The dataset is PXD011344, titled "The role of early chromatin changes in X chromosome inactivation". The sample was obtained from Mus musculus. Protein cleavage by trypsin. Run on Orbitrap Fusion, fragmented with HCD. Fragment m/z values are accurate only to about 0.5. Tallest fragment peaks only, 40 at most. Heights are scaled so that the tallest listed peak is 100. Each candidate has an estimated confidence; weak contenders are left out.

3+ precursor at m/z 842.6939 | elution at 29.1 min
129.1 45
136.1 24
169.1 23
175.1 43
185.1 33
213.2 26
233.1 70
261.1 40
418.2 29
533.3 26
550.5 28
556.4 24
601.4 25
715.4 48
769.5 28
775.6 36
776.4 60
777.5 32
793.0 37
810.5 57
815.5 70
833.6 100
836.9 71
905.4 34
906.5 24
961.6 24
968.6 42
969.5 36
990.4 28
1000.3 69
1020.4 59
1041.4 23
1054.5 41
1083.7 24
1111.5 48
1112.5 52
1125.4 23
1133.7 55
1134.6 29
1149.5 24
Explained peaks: y1 (175.1); a2 (233.1); b2 (261.1); y4 (418.2); y5 (533.3); y7 (776.4); y7 isotope (777.5); y14++ (833.6); precursor-H2O+++ (836.9); y8 (905.4); y8 isotope (906.5); b8 (990.4); y9 (1020.4); y19++ (1133.7); y10 (1149.5)
Peptide call: M(ox)LTEEKIEEEEEDENEDSGVR
Match probability: 99%
Competing matches: n/a
Modifications: oxidation on M1; Theoretical neutral mass: 2525.0599 Da; Mass error: -0.0 ppm; Intensity explained: 43%; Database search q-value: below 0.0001; Residues whose order the peaks leave open: M1-L2, T3-I7, N15-E16, S18-V20